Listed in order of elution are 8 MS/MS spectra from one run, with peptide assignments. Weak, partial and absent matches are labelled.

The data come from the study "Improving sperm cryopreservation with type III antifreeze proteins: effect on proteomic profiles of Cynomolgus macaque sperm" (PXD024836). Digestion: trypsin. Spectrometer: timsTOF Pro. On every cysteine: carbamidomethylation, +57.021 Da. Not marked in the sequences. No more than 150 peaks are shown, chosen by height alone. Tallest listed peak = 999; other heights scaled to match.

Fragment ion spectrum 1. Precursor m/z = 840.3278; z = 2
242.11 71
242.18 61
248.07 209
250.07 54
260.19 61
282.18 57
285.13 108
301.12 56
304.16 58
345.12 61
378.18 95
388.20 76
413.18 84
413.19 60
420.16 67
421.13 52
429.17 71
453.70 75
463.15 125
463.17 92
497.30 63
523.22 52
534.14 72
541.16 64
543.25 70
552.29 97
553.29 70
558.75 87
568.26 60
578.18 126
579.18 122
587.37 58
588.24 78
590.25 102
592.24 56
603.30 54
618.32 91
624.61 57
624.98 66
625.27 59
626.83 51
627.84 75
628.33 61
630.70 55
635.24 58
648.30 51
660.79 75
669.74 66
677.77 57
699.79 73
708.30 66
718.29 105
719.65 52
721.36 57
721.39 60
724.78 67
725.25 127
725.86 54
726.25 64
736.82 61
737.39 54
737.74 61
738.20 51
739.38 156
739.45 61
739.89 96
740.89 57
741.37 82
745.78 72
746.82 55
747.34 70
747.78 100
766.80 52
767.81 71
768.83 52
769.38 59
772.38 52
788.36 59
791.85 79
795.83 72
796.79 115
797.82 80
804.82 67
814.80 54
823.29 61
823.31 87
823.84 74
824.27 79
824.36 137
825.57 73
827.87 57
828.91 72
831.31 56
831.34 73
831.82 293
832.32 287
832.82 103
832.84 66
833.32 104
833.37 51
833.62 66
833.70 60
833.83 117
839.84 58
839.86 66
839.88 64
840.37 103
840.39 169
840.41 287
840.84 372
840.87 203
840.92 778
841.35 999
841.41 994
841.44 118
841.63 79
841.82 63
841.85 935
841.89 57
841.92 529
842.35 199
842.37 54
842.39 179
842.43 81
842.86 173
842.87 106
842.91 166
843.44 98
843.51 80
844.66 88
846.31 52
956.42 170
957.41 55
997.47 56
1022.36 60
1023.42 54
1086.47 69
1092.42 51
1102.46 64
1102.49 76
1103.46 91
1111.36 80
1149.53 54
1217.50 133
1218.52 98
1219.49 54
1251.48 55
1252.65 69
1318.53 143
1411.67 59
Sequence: SCNTDFDCQEYLK 45%
Peaks accounted for:
260.19 → y2+ +LK
552.29 → y4+ +EY
1102.49 → y8+
1217.50 → y9+ +D
1318.53 → y10+ +T
248.07 → b2+ +SC
463.17 → b4+ +NT
578.18 → b5+ +D
725.25 → b6+ +F
708.30 → y11-NH3++
1111.36 → b9-NH3+
831.34 → precursor-H2O++
831.82 → precursor-NH3++
553.29 → y4+ isotope
726.25 → b6+ isotope

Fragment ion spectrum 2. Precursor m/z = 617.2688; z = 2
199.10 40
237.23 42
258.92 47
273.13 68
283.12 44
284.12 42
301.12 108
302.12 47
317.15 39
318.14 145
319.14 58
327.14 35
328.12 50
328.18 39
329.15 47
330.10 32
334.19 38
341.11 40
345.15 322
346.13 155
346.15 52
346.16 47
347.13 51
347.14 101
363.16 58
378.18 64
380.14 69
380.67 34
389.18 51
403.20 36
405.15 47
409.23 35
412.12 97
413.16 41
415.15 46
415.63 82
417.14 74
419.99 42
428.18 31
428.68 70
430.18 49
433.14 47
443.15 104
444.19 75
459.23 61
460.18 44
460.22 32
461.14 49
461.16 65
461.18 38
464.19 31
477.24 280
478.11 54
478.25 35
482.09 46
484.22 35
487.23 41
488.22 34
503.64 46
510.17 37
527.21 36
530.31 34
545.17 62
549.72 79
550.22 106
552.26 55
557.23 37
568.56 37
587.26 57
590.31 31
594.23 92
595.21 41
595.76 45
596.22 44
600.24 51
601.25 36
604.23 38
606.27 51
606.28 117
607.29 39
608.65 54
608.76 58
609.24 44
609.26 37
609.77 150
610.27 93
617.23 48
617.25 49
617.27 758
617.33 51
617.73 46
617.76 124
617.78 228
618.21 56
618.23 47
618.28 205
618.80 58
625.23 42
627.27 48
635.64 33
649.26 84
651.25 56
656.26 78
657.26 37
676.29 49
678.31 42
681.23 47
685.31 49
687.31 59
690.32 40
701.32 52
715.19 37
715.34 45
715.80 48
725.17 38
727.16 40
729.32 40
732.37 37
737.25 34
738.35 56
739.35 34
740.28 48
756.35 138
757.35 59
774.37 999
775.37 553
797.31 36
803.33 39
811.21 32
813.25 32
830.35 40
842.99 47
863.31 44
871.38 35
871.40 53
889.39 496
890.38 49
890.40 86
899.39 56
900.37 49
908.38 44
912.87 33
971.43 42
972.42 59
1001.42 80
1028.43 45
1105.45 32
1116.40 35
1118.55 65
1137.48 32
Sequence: T[-18.0106]NFDPAEWGSK 80%; or TNFD[-18.0106]PAEWGSK 5%
These differ only in where the modification sits.
Peaks accounted for (best match):
477.24 → y4+
606.28 → y5+ +E
774.37 → y7+ +PA
889.39 → y8+ +D
345.15 → b3+ +T[-18.0106]NF
460.18 → b4+ +D
557.23 → b5+ +P
459.23 → y4-H2O+
460.22 → y4-NH3+
756.35 → y7-H2O+
871.38 → y8-H2O+
327.14 → b3-H2O+
328.12 → b3-NH3+
443.15 → b4-NH3+
740.28 → b7-NH3+
317.15 → a3+
608.76 → precursor-NH3++
617.27 → precursor++
284.12 → int DPA
413.16 → int DPAE
484.22 → int PAEW
346.15 → b3+ isotope
607.29 → y5+ isotope
609.26 → precursor-NH3++ isotope
757.35 → y7-H2O+ isotope
775.37 → y7+ isotope
890.40 → y8+ isotope

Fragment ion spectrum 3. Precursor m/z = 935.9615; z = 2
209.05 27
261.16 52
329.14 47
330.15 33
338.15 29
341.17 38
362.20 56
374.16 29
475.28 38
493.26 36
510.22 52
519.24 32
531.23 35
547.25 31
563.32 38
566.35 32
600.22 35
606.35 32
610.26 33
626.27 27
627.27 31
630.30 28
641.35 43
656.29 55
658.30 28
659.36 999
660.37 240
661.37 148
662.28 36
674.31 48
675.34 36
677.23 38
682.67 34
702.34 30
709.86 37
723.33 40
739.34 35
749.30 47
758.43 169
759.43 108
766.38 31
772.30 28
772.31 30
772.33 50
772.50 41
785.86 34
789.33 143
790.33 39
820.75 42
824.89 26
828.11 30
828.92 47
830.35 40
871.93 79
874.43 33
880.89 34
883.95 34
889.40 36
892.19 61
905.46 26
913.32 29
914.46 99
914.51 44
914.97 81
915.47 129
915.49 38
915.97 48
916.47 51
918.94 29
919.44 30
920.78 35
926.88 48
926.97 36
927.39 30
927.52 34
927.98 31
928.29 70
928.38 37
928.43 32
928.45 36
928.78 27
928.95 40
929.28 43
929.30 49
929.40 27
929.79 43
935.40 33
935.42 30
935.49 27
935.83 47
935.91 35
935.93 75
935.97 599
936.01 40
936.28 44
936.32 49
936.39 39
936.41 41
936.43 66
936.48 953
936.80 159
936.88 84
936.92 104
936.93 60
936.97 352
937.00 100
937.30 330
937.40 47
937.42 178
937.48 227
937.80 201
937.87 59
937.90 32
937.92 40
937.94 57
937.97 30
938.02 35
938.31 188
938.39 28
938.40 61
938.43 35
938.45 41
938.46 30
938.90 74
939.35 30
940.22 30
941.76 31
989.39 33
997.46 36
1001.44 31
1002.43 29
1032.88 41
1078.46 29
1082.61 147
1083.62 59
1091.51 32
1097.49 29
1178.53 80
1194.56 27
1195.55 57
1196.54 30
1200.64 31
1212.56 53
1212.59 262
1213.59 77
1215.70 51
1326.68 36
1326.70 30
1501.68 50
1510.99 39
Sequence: GASGTK[+43.0058]EDPNLVPSITNK 70%; or [+43.0058]-GASGTKEDPNLVPSITNK 15%
These differ only in where the modification sits.
Peaks accounted for (best match):
261.16 → y2+ +NK
362.20 → y3+ +T
475.28 → y4+ +I
659.36 → y6+ +PS
758.43 → y7+ +V
1082.61 → y10+ +PNL
1326.70 → y12+ +ED
871.93 → y16++
374.16 → b5+
674.31 → b7+ +K[+43.0058]E
789.33 → b8+ +D
1212.59 → b12+
641.35 → y6-H2O+
656.29 → b7-H2O+
772.31 → b8-NH3+
1194.56 → b12-H2O+
1195.55 → b12-NH3+
926.97 → precursor-H2O++
935.97 → precursor++
660.37 → y6+ isotope
661.37 → y6+ 2nd isotope
759.43 → y7+ isotope
1083.62 → y10+ isotope
1196.54 → b12-NH3+ isotope
1213.59 → b12+ isotope

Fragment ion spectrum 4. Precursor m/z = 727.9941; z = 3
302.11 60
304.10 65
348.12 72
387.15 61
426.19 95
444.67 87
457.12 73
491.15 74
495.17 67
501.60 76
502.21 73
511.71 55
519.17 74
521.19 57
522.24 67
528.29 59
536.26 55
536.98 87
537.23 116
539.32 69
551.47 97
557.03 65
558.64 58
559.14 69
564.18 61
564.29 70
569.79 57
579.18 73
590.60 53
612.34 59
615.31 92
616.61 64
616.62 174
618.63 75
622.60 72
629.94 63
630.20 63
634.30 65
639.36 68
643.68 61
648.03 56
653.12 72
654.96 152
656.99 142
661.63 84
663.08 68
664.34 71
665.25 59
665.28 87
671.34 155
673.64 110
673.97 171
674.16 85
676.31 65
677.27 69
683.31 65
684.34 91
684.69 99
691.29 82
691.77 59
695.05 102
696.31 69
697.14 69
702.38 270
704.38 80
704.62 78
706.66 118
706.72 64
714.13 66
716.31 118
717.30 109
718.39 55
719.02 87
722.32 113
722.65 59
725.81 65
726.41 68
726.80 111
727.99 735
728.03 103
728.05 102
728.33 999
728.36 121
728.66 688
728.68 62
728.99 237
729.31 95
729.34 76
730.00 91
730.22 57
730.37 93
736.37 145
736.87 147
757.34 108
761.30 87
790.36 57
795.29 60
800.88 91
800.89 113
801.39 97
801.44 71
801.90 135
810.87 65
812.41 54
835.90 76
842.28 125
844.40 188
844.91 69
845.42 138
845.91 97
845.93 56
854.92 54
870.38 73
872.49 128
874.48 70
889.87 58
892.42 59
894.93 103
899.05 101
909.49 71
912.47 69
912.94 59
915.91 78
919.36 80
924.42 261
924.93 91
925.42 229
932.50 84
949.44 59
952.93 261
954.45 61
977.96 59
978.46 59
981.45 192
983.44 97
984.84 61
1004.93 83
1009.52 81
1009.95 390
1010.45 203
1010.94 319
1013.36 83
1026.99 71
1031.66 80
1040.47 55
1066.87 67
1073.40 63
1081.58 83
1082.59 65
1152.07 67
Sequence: YGGGCSEMLM[+15.9949]AHAVTQLANR 90%; or YGGGCSEM[+15.9949]LMAHAVTQLANR 10%
These differ only in where the modification sits.
Precursor mass error: -7.4 ppm | Bond coverage: 11 of 19
Peaks accounted for (best match):
702.38 → y6+
801.44 → y7+ +V
872.49 → y8+ +A
736.37 → y13++
800.89 → y14++ +E
844.40 → y15++ +S
924.42 → y16++ +C
952.93 → y17++ +G
981.45 → y18++ +G
1009.95 → y19++ +G
673.64 → y19+++
495.17 → b5+
842.28 → b8+ +SEM
704.38 → y13-CH4SO++
812.41 → y15-CH4SO++
835.90 → y15-NH3++
892.42 → y16-CH4SO++
915.91 → y16-NH3++
977.96 → y19-CH4SO++
564.18 → b6-H2O+
706.66 → precursor-CH4SO+++
722.32 → precursor-NH3+++
727.99 → precursor+++
348.12 → int SEM
673.97 → y19+++ isotope
728.33 → precursor+++ isotope
728.66 → precursor+++ 2nd isotope
728.99 → precursor+++ 3rd isotope
736.87 → y13++ isotope
801.39 → y14++ isotope
801.90 → y14++ 2nd isotope
924.93 → y16++ isotope
978.46 → y19-CH4SO++ isotope
1010.45 → y19++ isotope

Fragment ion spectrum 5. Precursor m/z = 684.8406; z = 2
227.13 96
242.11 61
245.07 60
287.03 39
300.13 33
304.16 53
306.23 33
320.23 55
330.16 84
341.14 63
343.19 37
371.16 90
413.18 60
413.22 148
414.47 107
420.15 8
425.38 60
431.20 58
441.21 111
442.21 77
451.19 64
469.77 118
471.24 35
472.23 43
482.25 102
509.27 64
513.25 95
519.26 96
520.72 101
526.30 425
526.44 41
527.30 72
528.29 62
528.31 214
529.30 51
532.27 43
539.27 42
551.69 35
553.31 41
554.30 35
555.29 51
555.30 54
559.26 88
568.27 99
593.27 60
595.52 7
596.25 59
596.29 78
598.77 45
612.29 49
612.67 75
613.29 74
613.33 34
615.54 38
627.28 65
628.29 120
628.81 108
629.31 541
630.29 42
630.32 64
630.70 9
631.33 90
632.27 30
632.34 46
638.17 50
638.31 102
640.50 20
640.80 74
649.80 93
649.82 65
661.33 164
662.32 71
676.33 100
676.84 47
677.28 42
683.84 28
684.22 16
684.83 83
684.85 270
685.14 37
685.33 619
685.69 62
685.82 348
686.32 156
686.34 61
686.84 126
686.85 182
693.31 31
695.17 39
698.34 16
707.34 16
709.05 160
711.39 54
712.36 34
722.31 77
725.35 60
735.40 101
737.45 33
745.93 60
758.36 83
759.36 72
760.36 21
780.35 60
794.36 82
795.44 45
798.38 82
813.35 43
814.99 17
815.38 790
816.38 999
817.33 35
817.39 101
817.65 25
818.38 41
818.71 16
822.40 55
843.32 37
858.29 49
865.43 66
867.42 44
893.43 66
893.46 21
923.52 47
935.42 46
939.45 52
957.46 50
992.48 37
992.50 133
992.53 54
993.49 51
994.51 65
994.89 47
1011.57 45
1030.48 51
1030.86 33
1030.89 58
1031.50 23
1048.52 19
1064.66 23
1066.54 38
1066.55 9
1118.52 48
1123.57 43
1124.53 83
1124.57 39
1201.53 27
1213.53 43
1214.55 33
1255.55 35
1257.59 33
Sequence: IMN[-17.0265]VIGEPIDER 65%
Peaks accounted for:
304.16 → y2+ +ER
532.27 → y4+ +ID
629.31 → y5+ +P
758.36 → y6+ +E
815.38 → y7+ +G
1124.53 → y10+ +N[-17.0265]VI
628.29 → y11++ +M
441.21 → b4+
554.30 → b5+ +I
612.29 → y5-NH3+
798.38 → y7-NH3+
413.22 → a4+
526.30 → a5+
676.33 → precursor-NH3++
527.30 → a5+ isotope
630.32 → y5+ isotope
759.36 → y6+ isotope
760.36 → y6+ 2nd isotope

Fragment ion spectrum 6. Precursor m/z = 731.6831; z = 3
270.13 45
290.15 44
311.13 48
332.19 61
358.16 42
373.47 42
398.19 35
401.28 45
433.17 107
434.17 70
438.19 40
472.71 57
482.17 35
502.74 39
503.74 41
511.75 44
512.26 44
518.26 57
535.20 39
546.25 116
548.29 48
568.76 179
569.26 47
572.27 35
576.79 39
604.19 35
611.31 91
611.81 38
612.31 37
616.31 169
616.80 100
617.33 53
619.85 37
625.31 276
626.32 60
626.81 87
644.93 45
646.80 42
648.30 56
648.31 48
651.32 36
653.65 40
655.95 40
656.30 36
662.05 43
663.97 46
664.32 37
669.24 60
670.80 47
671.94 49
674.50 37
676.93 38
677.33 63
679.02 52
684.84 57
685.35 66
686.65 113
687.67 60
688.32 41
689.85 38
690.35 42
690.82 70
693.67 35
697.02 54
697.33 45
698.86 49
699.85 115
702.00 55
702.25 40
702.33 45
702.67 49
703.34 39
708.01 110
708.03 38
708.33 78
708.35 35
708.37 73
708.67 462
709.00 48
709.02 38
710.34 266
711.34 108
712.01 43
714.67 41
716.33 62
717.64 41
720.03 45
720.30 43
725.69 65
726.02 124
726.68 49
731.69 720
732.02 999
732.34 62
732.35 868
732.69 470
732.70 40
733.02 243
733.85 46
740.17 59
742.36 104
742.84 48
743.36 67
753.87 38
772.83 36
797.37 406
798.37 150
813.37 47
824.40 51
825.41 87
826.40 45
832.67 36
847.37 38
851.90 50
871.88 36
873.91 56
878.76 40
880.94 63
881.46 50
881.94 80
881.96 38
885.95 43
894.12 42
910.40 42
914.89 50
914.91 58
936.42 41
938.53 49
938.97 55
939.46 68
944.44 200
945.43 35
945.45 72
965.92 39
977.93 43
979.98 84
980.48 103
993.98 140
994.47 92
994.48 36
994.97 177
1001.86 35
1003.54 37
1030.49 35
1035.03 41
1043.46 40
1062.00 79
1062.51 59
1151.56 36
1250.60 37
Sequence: AYT[-18.0106]DLSRPYSLFSYNTQGK 25%; or AYTD[-18.0106]LSRPYSLFSYNTQGK 15%
These differ only in where the modification sits.
Peaks accounted for (best match):
332.19 → y3+ +QGK
710.34 → y6+ +YNT
797.37 → y7+ +S
944.44 → y8+ +F
824.40 → y14++
880.94 → y15++ +L
979.98 → y17++ +T[-18.0106]D
653.65 → y17+++
708.01 → y18+++ +Y
433.17 → b4+
546.25 → b5+ +L
568.76 → b10++
625.31 → b11++ +L
742.36 → b13++ +FS
616.31 → b11-H2O++
689.85 → b12-H2O++
733.85 → b13-NH3++
290.15 → a3+
518.26 → a5+
725.69 → precursor-H2O+++
726.02 → precursor-NH3+++
731.69 → precursor+++
569.26 → b10++ isotope
616.80 → b11-H2O++ isotope
690.35 → b12-H2O++ isotope
708.33 → y18+++ isotope
711.34 → y6+ isotope
732.02 → precursor+++ isotope
732.35 → precursor+++ 2nd isotope
732.69 → precursor+++ 3rd isotope
798.37 → y7+ isotope
945.45 → y8+ isotope
980.48 → y17++ isotope

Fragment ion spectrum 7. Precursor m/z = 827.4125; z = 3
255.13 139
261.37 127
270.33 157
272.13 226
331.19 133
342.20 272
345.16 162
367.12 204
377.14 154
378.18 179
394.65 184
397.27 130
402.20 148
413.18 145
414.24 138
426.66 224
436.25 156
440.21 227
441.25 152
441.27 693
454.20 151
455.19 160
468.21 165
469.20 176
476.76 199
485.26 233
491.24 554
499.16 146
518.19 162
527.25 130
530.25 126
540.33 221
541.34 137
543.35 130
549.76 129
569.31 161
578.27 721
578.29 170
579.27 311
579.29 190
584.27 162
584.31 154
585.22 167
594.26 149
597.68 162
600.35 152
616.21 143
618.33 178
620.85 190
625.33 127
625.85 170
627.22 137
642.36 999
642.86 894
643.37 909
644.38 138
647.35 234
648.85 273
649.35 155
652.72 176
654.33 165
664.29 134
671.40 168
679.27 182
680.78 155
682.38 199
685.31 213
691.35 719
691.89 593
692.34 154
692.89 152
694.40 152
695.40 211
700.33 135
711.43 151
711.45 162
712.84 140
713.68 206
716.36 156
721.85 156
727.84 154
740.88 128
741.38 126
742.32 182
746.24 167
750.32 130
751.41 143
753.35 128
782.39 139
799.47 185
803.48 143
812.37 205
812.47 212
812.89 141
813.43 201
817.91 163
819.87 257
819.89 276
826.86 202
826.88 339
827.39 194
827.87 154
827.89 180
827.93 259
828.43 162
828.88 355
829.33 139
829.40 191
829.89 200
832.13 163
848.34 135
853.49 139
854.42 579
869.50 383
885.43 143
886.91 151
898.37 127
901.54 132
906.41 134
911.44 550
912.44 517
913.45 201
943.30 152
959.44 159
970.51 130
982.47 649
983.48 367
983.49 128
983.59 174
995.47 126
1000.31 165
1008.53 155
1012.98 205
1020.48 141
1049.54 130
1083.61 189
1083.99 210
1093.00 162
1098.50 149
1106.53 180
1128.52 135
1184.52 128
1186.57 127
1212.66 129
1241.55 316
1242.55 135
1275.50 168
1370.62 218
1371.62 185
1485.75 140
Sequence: IIDVVK[+43.0058]TGIEQGSDAGYLSESQK 90%
Precursor mass error: -11.5 ppm | Bond coverage: 15 of 22
Peaks accounted for:
491.24 → y4+
578.27 → y5+ +S
691.35 → y6+ +L
854.42 → y7+ +Y
911.44 → y8+ +G
982.47 → y9+ +A
1184.52 → y11+ +SD
1241.55 → y12+ +G
685.31 → y13++ +Q
1020.48 → y19++
713.68 → y20+++ +V
342.20 → b3+ +IID
441.27 → b4+ +V
540.33 → b5+ +V
711.43 → b6+ +K[+43.0058]
812.47 → b7+ +T
869.50 → b8+ +G
648.85 → b12++
694.40 → b6-NH3+
740.88 → b14-H2O++
485.26 → int DVVK[+43.0058]
541.34 → b5+ isotope
579.27 → y5+ isotope
649.35 → b12++ isotope
741.38 → b14-H2O++ isotope
912.44 → y8+ isotope
983.48 → y9+ isotope
1242.55 → y12+ isotope

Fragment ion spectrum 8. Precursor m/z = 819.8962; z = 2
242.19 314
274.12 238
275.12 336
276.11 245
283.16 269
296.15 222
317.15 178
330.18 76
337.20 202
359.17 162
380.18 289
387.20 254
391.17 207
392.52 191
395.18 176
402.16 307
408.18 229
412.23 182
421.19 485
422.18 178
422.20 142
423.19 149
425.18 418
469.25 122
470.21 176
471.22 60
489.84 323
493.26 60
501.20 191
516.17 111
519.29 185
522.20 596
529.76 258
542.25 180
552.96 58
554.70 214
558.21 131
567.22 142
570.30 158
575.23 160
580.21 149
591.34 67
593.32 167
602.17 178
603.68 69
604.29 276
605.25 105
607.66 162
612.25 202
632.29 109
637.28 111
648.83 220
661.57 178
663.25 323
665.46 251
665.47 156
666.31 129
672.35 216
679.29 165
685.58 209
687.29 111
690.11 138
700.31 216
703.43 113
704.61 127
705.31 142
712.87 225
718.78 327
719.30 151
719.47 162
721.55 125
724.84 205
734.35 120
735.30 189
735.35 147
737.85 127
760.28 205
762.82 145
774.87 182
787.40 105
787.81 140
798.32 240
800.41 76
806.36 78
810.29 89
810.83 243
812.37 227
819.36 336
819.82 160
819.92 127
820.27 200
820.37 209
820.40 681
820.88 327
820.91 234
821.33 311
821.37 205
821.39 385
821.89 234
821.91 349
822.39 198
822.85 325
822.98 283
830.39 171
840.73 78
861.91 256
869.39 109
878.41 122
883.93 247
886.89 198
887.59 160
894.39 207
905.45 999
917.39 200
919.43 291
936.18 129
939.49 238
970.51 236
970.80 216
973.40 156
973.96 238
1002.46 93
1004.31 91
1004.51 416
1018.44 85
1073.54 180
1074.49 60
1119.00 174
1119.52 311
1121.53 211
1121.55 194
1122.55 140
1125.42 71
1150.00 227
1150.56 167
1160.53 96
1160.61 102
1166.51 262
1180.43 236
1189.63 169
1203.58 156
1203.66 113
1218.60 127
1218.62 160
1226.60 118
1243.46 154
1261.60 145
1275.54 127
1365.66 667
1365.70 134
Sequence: ICFVDVSTLNVEDK 70%
Peaks accounted for:
391.17 → y3+ +EDK
604.29 → y5+ +NV
905.45 → y8+ +STL
1004.51 → y9+ +V
1119.52 → y10+ +D
1218.62 → y11+ +V
1365.70 → y12+ +F
274.12 → b2+ +IC
421.19 → b3+ +F
734.35 → b6+ +VDV
800.41 → y7-H2O+